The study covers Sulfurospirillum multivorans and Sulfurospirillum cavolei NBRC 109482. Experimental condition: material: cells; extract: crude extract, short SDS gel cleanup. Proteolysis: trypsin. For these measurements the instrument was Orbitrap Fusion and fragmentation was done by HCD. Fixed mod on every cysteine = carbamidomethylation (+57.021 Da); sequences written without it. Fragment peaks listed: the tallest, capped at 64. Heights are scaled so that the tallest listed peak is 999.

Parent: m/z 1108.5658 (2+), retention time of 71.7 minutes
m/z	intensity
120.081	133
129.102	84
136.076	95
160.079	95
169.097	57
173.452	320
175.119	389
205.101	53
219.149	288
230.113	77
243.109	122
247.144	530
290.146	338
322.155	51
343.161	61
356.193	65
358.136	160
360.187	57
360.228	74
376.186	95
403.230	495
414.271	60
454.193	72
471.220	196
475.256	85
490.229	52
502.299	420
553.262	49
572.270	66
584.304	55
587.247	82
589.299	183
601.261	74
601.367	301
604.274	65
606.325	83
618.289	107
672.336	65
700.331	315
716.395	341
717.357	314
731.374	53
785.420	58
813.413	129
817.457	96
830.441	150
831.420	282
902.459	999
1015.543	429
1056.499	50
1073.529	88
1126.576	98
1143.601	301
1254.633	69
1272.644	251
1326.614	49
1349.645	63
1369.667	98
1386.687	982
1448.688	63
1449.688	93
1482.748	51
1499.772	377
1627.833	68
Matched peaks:
  175.119 y1 +R
  290.146 y2 +D
  403.230 y3 +I
  502.299 y4 +V
  601.367 y5 +V
  716.395 y6 +D
  831.420 y7 +D
  902.459 y8 +A
  1015.543 y9 +I
  1143.601 y10 +Q
  1272.644 y11 +E
  1386.687 y12 +N
  1499.772 y13 +I
  1627.833 y14 +Q
  247.144 b2 +VF
  360.228 b3 +I
  475.256 b4 +D
  589.299 b5 +N
  717.357 b6 +Q
  830.441 b7 +I
  1073.529 b9 +NE
  1126.576 y10-NH3
  1254.633 y11-H2O
  1369.667 y12-NH3
  572.270 b5-NH3
  700.331 b6-NH3
  813.413 b7-NH3
  1056.499 b9-NH3
  219.149 a2
  243.109 int NQ
  343.161 int IDN
  356.193 int NQI
  358.136 int DNQ
  376.186 int FID
  471.220 int IDNQ
  490.229 int FIDN
  120.081 immonium F
Leading candidate: VFIDNQINEQIADDVVIDR - 0.99
PTMs: none
Formula: C96H154N26O34
Share of listed intensity explained: 82%
Bonds covered: 17 of 18
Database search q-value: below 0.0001
From protein: Ribonuclease J (rnj, A0AA86DYG5)
Neutral mass: 2215.117 Da
Stretches of unproven order: V1-F2